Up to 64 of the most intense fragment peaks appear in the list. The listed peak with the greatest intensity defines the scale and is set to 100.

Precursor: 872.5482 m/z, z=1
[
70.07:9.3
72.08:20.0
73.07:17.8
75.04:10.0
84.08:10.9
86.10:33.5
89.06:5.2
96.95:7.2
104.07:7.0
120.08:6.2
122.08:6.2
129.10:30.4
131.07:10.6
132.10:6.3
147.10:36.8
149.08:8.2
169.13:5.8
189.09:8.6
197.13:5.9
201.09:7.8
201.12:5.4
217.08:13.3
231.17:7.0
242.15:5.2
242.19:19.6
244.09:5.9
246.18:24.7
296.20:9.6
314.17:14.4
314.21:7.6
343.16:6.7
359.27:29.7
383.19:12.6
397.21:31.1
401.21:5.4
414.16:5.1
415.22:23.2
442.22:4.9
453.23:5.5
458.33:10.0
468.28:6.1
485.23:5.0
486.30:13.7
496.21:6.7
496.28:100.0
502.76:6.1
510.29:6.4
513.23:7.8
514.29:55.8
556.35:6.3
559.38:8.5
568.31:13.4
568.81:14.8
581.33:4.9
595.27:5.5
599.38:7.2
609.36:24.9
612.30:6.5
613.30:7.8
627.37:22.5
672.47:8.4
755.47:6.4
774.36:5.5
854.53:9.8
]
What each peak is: 72.08 = Imm-V, 84.08 = Imm-K-NH3, 86.10 = Imm-L/I, 201.09 = b2, 201.12 = int. TV, 242.19 = int. IK, 246.18 = y2, 296.20 = int. LTV-H2O, 314.17 = b3, 314.21 = int. LTV, 359.27 = y3, 397.21 = b4-H2O, 415.22 = b4, 458.33 = y4, 486.30 = a5, 496.28 = b5-H2O, 514.29 = b5, 559.38 = y5, 599.38 = a6, 609.36 = b6-H2O, 627.37 = b6, 672.47 = y6, 755.47 = b7, 854.53 = p-H2O
Match: AELTVIKV, probability 99%
PTMs: none; Chemical formula: C40H73N9O12; Monoisotopic mass: 871.5379 Da; Share of listed intensity explained: 59%; Bonds covered: 6 of 7; Protein: Mitotic checkpoint serine/threonine-protein kinase BUB1 beta (BUB1B, O60566); Species: Homo sapiens

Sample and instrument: Organism: Homo sapiens. Conditions of this sample: strain: HMy2.C1R transfected with HLA-B*40:02; material: B lymphoblastoid cells; extract: HLA class I-bound peptides (W6/32 immunoaffinity, acid elution). Keep in mind that nobody digested this sample with a protease before measuring it. MS/MS on Q Exactive, fragmentation by HCD.